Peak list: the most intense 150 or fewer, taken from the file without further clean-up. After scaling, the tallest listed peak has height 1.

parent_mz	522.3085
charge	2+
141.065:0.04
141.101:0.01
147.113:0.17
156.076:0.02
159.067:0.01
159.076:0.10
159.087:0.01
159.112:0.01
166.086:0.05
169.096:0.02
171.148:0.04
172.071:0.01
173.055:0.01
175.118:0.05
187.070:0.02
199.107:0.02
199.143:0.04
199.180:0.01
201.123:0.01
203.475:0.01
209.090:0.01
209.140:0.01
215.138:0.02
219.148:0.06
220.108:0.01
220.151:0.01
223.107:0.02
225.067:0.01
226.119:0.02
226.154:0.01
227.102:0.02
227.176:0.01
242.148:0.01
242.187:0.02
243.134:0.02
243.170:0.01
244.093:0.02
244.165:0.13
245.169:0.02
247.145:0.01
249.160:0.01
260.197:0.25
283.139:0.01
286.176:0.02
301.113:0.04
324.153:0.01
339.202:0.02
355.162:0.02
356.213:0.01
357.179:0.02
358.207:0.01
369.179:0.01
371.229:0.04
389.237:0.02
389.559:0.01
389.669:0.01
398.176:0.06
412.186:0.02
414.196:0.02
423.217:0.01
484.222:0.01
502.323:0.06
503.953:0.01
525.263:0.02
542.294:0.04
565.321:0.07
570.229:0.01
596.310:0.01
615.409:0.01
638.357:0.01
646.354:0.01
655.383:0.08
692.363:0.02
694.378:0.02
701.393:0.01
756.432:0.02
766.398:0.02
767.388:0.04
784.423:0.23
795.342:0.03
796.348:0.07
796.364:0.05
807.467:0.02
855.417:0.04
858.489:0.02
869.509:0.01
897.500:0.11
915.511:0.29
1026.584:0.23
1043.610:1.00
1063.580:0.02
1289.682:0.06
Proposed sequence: KGNEILELK
Confidence: firm, 99%
Modified residues: none | Theoretical neutral mass: 1042.6023 Da | Error: +0.2 ppm | Matched intensity: 59% | Protein: Nucleoprotein TPR (TPR, P12270) | Order taken from the database: N3-E4
Fragment annotation: 147.11 -> y1 | 169.10 -> b2-NH3 | 242.19 -> y2-H2O | 243.17 -> y2-NH3 | 260.20 -> y2 | 283.14 -> b3-NH3 | 301.11 -> int. GNE | 357.18 -> int. NEI | 371.23 -> y3-H2O | 389.24 -> y3 | 412.19 -> b4-NH3 | 414.20 -> int. GNEI | 502.32 -> y4 | 525.26 -> b5-NH3 | 542.29 -> b5 | 615.41 -> y5 | 638.36 -> b6-NH3 | 655.38 -> b6 | 766.40 -> b7-H2O | 767.39 -> b7-NH3 | 784.42 -> b7 | 858.49 -> y7 | 869.51 -> a8 | 897.50 -> b8 | 915.51 -> y8 | 1043.61 -> precursor

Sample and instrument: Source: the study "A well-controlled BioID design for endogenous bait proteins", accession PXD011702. The sample was obtained from Homo sapiens. HCT116 cells, doxorubicin 1 µM and biotin 50 µM for 24 h, RIPA lysis, streptavidin bead enrichment of biotinylated proteins, on-bead trypsin digestion, label-free LC-MS/MS on Q Exactive (HCD). Digestion enzyme: trypsin. Instrument: Q Exactive. The software merged each recognised isotope cluster into one peak at charge 1.